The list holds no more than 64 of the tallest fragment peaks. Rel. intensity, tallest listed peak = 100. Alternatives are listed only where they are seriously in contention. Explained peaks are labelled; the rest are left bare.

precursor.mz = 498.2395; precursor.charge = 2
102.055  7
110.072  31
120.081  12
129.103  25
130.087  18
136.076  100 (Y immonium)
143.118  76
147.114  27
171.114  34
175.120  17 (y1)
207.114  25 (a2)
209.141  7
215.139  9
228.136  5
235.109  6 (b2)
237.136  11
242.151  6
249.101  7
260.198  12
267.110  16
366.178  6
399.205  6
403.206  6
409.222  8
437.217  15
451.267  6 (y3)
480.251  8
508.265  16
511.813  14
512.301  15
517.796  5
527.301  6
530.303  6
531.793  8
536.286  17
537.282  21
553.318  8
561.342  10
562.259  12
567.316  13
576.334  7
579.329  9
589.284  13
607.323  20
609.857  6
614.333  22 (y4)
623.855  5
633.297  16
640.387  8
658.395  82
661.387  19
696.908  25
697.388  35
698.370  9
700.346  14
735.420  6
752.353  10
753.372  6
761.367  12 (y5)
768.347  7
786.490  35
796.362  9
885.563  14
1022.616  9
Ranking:
* AYM[Oxidation]YYLR, 98%
Theoretical neutral mass: 994.4582 Da; Intensity explained: 18%; Protein match: Small ribosomal subunit protein uS4m (NAM9, P27929); Measured neutral mass: 994.464 Da
Apparently also in the isolation window: FREEAYYSQFR, charge 3, m/z 499.24; its peaks: y4 537.282, b5 633.297, y5 700.346, b6 796.362

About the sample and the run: This one is from Saccharomyces cerevisiae. Sample details: material: mitochondria; genotype: fmp40 deletion; method: Orbitrap Exploris 480, DDA positive mode. Protein digestion was performed with trypsin. The spectra were recorded with HCD fragmentation.